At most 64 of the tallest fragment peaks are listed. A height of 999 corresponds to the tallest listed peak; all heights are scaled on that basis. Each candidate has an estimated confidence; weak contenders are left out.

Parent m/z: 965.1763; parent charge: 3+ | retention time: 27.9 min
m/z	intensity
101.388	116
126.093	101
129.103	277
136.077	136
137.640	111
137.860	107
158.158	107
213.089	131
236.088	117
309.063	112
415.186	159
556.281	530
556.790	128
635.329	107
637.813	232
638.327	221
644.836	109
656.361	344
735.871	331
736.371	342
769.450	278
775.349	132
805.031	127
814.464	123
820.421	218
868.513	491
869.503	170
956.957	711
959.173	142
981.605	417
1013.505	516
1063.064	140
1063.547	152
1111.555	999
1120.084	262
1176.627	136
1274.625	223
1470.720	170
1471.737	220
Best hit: GVEEKLLVLPDETPVYPGHGESTTIGR
Reliability: probable
Next best: none found
Calculated mass: 2892.4869 Da; Error: +7.0 ppm; Explained intensity: 70%; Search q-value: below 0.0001; From protein: Beta-lactamase domain protein (DEACI_2376, A0A8S0W8B6); Position in protein: 170-196; Taxon: Acididesulfobacillus acetoxydans
Fragment annotation:
101.388	116	?
126.093	101	?
129.103	277	a2
136.077	136	immonium Y
137.640	111	?
137.860	107	?
158.158	107	?
213.089	131	internal-PD
236.088	117	?
309.063	112	?
415.186	159	b4
556.281	530	y11(2+)
556.790	128	?
635.329	107	?
637.813	232	y12(2+)
638.327	221	?
644.836	109	?
656.361	344	b6
735.871	331	y14(2+)
736.371	342	y14(2+) isotope
769.450	278	b7
775.349	132	?
805.031	127	?
814.464	123	?
820.421	218	y8
868.513	491	b8
869.503	170	?
956.957	711	y18(2+)
959.173	142	prec-H2O(3+)
981.605	417	b9
1013.505	516	y19(2+)
1063.064	140	?
1063.547	152	?
1111.555	999	y11
1120.084	262	?
1176.627	136	?
1274.625	223	y12
1470.720	170	y14
1471.737	220	?

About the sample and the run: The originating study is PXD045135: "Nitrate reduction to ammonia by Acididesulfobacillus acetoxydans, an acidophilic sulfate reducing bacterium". Sample from Acididesulfobacillus acetoxydans. The sample: strain: DSM 29876; material: cells; medium: anoxic basal medium with glycerol and yeast extract; time: mid-exponential phase; treatment: nitrate as electron acceptor (20 mM nitrate). The peptides come from proteins digested with trypsin. Instrument: Orbitrap Exploris 480 (fragmentation by HCD).